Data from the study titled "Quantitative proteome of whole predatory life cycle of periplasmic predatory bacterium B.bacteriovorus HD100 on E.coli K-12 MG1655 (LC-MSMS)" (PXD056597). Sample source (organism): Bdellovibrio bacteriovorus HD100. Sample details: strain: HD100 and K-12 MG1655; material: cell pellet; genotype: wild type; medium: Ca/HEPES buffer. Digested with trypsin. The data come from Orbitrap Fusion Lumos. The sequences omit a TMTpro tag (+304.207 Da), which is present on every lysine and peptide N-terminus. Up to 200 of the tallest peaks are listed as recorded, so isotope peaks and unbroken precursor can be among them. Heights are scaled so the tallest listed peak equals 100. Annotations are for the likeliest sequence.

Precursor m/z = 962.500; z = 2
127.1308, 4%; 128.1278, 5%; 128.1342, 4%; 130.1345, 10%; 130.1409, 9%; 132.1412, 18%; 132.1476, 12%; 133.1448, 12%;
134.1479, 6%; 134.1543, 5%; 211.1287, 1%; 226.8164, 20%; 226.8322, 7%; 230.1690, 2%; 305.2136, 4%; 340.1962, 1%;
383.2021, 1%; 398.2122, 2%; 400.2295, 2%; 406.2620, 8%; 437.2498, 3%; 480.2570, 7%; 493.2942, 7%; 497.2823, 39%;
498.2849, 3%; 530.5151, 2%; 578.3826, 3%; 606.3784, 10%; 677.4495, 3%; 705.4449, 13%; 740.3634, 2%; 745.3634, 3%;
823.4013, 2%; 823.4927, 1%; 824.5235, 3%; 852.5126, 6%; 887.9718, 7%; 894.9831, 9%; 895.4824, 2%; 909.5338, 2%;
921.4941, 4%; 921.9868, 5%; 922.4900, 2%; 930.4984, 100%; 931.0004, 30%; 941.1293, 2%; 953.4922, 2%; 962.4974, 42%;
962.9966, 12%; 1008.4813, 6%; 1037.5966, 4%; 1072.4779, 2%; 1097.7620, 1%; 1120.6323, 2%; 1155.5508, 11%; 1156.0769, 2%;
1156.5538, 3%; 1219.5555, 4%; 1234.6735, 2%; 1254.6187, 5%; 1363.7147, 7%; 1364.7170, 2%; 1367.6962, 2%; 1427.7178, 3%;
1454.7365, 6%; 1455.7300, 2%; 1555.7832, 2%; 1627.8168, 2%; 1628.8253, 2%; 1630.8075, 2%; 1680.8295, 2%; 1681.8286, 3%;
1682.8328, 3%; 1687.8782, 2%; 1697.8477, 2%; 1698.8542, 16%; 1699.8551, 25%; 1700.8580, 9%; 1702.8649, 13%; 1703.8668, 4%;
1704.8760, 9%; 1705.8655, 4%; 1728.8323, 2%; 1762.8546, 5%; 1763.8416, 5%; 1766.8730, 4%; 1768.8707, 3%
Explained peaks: precursor-CH4SO++ (930.50) | precursor++ (962.50) | y5+ (497.28) | precursor-CH4SO++ 13C (931.00) | reporter ion (132.14) | b4+ (705.44) | precursor++ 13C (963.00) | reporter ion (133.14) | reporter ion (132.15) | y11-CH4SO+ (1155.55) | b3+ (606.38) | reporter ion (130.13) | reporter ion (130.14) | b1+ (406.26) | y5-NH3+ (480.26) | b2+ (493.29) | b10-CH4SO+ (1363.71) | b5+ (852.51) | y14-CH4SO+ (1454.74) | reporter ion (134.15) | y10-CH4SO+ (1008.48) | reporter ion (134.15) | y12-CH4SO+ (1254.62) | reporter ion (128.13) | reporter ion (128.13) | reporter ion (127.13) | b7+ (1037.60) | whole tag (305.21) | y11+ (1219.56) | b10+ (1427.72) | a4+ (677.45) | a5+ (824.52) | y5+ 13C (498.28) | y11-CH4SO+ 13C (1156.55) | a3+ (578.38) | y7+ (740.36) | y8-CH4SO+ (823.40) | precursor-H2O++ (953.49) | b10-CH4SO+ 13C (1364.72) | y14-CH4SO+ 13C (1455.73) | y13-CH4SO+ (1367.70) | b6+ (909.53) | y10+ (1072.48) | b8-CH4SO+ (1120.63) | y4+ (400.23) | b9-CH4SO+ (1234.67) | y4-NH3+ (383.20)
Rank 1: TSLVFGQM[Oxidation]NEPPGAR 99%
Mods: oxidation on M8; Monoisotopic mass: 1922.9845 Da; Explained intensity: 70%; Bonds covered: 10 of 14; Precursor neutral mass: 1922.985 Da; Order taken from the database: N9-E10, P12-R15